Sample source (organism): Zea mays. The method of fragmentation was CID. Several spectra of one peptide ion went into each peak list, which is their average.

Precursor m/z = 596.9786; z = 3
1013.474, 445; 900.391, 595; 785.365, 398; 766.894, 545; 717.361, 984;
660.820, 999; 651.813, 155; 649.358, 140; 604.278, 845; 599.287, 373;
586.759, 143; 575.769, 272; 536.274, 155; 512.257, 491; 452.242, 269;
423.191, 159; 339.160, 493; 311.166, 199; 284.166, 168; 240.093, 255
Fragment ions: y2 +HK = 284.166; y4 +PM = 512.257; y5 +S = 599.287; y6 +W = 785.365; y7 +D = 900.391; y8 +L = 1013.474; y9²⁺ +H = 575.769; y10²⁺ +G = 604.278; y11²⁺ +L = 660.820; y12²⁺ +L = 717.361; y13²⁺ +V = 766.894; y11-H2O²⁺ = 651.813; b2-NH3 = 240.093; b3-NH3 = 339.160; b4-NH3 = 452.242; int(GHLD) = 423.191
Putative peptide: QQVLLGHLDWSPMHK
Match confidence: 99%
Runners-up: none close
Monoisotopic mass: 1787.9141 Da | Matched intensity: 92% | Residues whose order the peaks leave open: P12-M13, H14-K15